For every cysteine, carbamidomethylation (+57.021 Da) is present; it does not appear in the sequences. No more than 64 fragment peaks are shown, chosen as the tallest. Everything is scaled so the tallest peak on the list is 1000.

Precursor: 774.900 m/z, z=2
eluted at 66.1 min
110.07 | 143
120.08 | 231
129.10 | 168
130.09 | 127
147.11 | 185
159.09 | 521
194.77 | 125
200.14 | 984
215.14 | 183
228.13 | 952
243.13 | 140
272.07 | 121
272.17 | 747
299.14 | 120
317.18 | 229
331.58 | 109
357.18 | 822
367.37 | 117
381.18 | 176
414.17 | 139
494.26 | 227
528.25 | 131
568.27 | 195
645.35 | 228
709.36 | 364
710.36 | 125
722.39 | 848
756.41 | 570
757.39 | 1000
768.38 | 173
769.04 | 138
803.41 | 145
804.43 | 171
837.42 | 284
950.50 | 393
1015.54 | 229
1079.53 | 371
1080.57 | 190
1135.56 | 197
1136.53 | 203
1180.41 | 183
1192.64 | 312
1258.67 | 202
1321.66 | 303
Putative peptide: NLEIELQSQLSM(ox)K - 0.99
PTMs: oxidation on M12 | Molecular formula: C65H113N17O24S | Monoisotopic mass: 1547.7865 Da | Intensity explained: 48% | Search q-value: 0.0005 | From protein: Keratin, type I cytoskeletal 14 (KRT14, P02533) | Organism: Homo sapiens | Cleavage: one end was not made by the enzyme
Matched peaks: 147.11 (y1+), 381.18 (y3+), 494.26 (y4+), 709.36 (y6+), 837.42 (y7+), 950.50 (y8+), 1079.53 (y9+), 1192.64 (y10+), 1321.66 (y11+), 228.13 (b2+), 357.18 (b3+), 129.10 (y1-H2O+), 130.09 (y1-NH3+), 317.18 (y3-CH4SO+), 1015.54 (y9-CH4SO+), 200.14 (a2+), 215.14 (int(LE-CO)), 243.13 (int(LE))

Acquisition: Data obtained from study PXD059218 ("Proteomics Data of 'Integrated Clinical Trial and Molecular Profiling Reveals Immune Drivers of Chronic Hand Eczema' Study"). Sampled organism(s): Homo sapiens. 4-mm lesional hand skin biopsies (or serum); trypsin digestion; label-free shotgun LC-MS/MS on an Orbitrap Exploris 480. Sample conditions: material: skin. Digest: trypsin. The spectra come from Orbitrap Exploris 480, and fragmentation was by HCD.